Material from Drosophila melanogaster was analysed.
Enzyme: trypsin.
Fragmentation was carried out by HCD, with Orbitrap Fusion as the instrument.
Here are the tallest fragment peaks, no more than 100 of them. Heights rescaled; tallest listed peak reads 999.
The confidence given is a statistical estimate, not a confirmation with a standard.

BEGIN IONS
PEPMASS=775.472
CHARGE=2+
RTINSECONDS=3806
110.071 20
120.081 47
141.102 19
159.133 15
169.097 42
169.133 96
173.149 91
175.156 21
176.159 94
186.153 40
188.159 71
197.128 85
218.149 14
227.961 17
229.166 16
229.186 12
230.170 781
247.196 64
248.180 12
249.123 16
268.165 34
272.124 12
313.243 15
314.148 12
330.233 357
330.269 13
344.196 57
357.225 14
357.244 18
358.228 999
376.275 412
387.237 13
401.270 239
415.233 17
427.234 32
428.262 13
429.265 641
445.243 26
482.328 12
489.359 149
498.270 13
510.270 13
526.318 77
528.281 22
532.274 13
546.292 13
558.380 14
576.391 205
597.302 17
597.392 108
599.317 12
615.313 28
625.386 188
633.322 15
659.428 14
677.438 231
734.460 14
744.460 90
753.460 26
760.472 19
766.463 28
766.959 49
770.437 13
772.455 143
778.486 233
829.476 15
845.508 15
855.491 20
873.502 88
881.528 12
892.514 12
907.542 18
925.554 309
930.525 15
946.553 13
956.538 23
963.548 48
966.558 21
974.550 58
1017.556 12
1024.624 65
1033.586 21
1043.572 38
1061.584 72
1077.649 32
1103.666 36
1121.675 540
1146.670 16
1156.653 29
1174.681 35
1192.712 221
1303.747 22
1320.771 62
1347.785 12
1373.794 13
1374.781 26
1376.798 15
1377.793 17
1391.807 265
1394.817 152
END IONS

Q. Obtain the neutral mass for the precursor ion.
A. M = (m/z − 1.00728) × 2 = 1548.929 Da.

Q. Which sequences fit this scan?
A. [+229.1629]-QAPVFTTSLK[+229.1629], firm

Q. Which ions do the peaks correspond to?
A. immonium F 120.081 | internal AP-CO 141.102 | internal AP 169.097 | internal PV-CO 169.133 | internal PV 197.128 | intact tag 230.170 | internal FT 249.123 | internal APV 268.165 | a1 330.233 | internal PVF 344.196 | b1 358.228 | y1 376.275 | a2 401.270 | internal APVF 415.233 | b2 429.265 | internal PVFT 445.243 | y2 489.359 | b3 526.318 | internal PVFTT 546.292 | y3-H2O 558.380 | y3 576.391 | a4 597.392 | b4 625.386 | internal PVFTTS 633.322 | y4-H2O 659.428 | y4 677.438 | a5 744.460 | y5-H2O 760.472 | p-H2O(2+) 766.463 | p-NH3(2+) 766.959 | b5 772.455 | y5 778.486 | a6 845.508 | b6-H2O 855.491 | b6 873.502 | y6-H2O 907.542 | y6 925.554 | a7 946.553 | b7-H2O 956.538 | b7 974.550 | y7 1024.624 | a8 1033.586 | b8-H2O 1043.572 | b8 1061.584 | y8-H2O 1103.666 | y8 1121.675 | b9-H2O 1156.653 | y9 1192.712

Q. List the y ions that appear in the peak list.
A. y1, y2, y3, y4, y5, y6, y7, y8 and y9.

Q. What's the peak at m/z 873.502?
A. m/z 873.502 is labelled b6, which refers to the first 6 residues (QAPVFT), charge 1+.